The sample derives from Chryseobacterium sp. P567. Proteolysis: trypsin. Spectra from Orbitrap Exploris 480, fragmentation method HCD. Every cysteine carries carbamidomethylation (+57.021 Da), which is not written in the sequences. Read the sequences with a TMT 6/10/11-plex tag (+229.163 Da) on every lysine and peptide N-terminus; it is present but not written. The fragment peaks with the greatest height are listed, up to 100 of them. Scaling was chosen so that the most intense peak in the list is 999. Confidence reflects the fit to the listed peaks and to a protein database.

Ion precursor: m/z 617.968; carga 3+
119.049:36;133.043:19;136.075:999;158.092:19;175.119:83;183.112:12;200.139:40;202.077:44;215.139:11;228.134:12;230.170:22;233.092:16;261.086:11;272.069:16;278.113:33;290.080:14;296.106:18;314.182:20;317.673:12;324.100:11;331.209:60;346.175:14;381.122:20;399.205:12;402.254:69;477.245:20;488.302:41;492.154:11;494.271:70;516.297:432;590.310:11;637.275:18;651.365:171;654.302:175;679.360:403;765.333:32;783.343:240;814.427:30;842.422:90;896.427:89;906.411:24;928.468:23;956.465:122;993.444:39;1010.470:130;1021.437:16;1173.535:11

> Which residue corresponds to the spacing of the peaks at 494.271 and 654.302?
Gap: 160.031 | Match: cysteine (C) with carbamidomethylation | Residue mass: 160.031

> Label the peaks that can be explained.
- y1 +R, 175.119
- y3 +GV, 331.209
- y4 +Y, 494.271
- y5 +C, 654.302
- y6 +E, 783.343
- y7 +I, 896.427
- y8 +N, 1010.470
- y9 +Y, 1173.535
- b2 +TA, 402.254
- b3 +N, 516.297
- b4 +Y, 679.360
- b5 +Y, 842.422
- b6 +N, 956.465
- y1-17, 158.092
- y3-17, 314.182
- y4-17, 477.245
- y5-17, 637.275
- y6-18, 765.333
- y8-17, 993.444
- a3, 488.302
- a4, 651.365
- a5, 814.427
- a6, 928.468
- internal-NI-28, 200.139
- internal-NI, 228.134
- internal-EC-18, 272.069
- internal-NY, 278.113
- internal-EC, 290.080
- internal-CY-28, 296.106
- internal-CY, 324.100
- internal-CYG, 381.122
- imm(C(cam)), 133.043
- imm(Y), 136.075
- whole tag, 230.170

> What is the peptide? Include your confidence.
TANYYNIECYGVR [almost certain, 99%]

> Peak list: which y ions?
y1, y3, y4, y5, y6, y7, y8 and y9.

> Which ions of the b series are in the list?
b2, b3, b4, b5 and b6.

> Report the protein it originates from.
ATP-dependent 6-phosphofructokinase (pfkA, A0A1Z3W4I4, Chryseobacterium indologenes), residues 31 to 43.